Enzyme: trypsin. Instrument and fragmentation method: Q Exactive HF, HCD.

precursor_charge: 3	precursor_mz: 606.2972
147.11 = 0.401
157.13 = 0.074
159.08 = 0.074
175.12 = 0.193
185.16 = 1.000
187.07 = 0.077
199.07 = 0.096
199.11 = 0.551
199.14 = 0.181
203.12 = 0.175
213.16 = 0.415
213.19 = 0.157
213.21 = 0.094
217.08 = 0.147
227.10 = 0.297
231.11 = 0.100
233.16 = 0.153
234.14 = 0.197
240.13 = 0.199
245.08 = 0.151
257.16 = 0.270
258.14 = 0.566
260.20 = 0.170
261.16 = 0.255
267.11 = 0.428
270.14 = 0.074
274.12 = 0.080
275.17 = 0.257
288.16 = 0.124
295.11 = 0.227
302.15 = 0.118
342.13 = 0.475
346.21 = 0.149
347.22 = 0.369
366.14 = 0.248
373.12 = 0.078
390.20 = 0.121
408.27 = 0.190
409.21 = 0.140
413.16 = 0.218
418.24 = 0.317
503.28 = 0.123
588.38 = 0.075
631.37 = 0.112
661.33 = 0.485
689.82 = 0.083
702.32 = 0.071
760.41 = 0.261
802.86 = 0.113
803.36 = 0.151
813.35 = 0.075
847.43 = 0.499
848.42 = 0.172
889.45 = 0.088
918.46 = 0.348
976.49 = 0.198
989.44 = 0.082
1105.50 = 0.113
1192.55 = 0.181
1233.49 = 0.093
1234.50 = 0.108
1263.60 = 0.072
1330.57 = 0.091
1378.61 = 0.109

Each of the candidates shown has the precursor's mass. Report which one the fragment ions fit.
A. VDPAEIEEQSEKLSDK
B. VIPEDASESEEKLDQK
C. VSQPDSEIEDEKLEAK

Answer: B

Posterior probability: 99%
Peak identities: 147.11: y1, 185.16: a2, 213.16: b2, 257.16: y2-H2O, 258.14: y2-NH3, 275.17: y2, 342.13: internal PED, 390.20: y3, 413.16: internal PEDA, 503.28: y4, 631.37: y5, 689.82: y12^2, 760.41: y6, 802.86: y14^2, 803.36: y14^2 iso1, 889.45: y7, 976.49: y8, 1192.55: y10, 1263.60: y11, 1378.61: y12